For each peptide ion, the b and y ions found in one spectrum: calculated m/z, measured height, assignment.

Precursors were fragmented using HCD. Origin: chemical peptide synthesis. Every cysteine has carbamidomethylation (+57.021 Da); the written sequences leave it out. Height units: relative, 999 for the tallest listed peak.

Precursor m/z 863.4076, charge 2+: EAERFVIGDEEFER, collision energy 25
175.119  511 y1; 451.230  263 y3; 486.231  126 b4; 580.273  210 y4; 698.846  572 y11++
709.315  999 y5; 732.367  89 b6; 798.886  831 y13++; 845.452  172 b7; 881.364  292 y7
994.448  204 y8; 1017.500  993 b9; 1093.516  140 y9; 1146.543  133 b10; 1240.584  168 y10
1275.585  293 b11; 1422.654  52 b12; 1551.696  336 b13

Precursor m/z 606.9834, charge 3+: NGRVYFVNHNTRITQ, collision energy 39
147.076  999 y1; 248.124  149 y2; 328.173  160 b3; 435.233  84 y7++; 544.275  138 b9++
590.305  317 b5; 618.357  245 y5; 732.400  514 y6; 737.373  506 b6; 836.441  281 b7
869.459  251 y7; 950.484  400 b8; 983.502  128 y8

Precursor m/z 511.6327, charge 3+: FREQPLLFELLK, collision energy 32
147.113  157 y1; 260.197  161 y2; 281.143  124 b4++; 329.669  334 b5++; 373.281  165 y3
502.324  141 y4; 561.278  999 b4; 649.392  442 y5; 762.476  533 y6; 771.415  260 b6
884.499  65 b7

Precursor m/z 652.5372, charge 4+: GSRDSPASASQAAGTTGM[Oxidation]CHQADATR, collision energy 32
175.119  105 y1; 336.159  90 b7++; 347.204  227 y3; 379.675  167 b8++; 415.194  283 b9++
458.710  141 b10++; 479.712  89 y8++; 503.221  155 b5; 522.739  141 b11++; 533.268  215 y5
558.257  328 b12++; 581.740  224 y10++; 600.274  99 b6; 632.264  327 y11++; 661.326  222 y6
671.311  333 b7; 682.788  206 y12++; 702.309  237 y21+++; 711.298  906 y13++; 746.817  999 y14++
758.343  267 b8; 782.336  912 y15++; 829.380  402 b9; 958.416  97 y8; 1044.470  99 b11
1115.508  89 b12

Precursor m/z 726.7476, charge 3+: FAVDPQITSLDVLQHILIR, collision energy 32
175.119  188 y1; 219.113  999 b2; 288.203  69 y2; 318.181  110 b3; 326.219  51 y5++
401.287  183 y3; 433.208  204 b4; 446.790  53 y7++; 496.324  79 y8++; 514.371  133 y4
651.430  268 y5; 653.896  90 y11++; 704.420  394 y12++; 760.962  340 y13++; 779.489  226 y6
824.991  120 y14++; 873.517  945 y15++; 892.573  229 y7; 931.031  207 y16++; 980.565  73 y17++
991.641  129 y8; 1106.668  236 y9; 1219.752  148 y10; 1306.784  190 y11; 1407.832  426 y12
1520.916  125 y13

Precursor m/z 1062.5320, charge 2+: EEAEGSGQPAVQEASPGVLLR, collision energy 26
175.119  46 y1; 259.092  14 b2; 288.203  37 y2; 330.130  52 b3; 401.287  93 y3
459.172  72 b4; 516.194  16 b5; 557.377  14 y5; 603.226  41 b6; 654.430  311 y6
660.247  25 b7; 668.883  124 y13++; 732.912  18 y14++; 741.462  172 y7; 788.306  203 b8
804.939  6 y16++; 812.499  101 y8; 833.450  59 y17++; 885.358  6 b9; 897.971  38 y18++
933.489  44 y19++; 941.541  130 y9; 956.396  34 b10; 1055.464  68 b11; 1069.600  304 y10
1168.668  117 y11; 1183.523  17 b12; 1239.706  42 y12; 1312.565  21 b13; 1336.758  999 y13
1383.602  23 b14; 1464.817  37 y14; 1470.634  33 b15; 1521.838  81 y15; 1608.870  29 y16
1665.892  36 y17; 1723.777  11 b18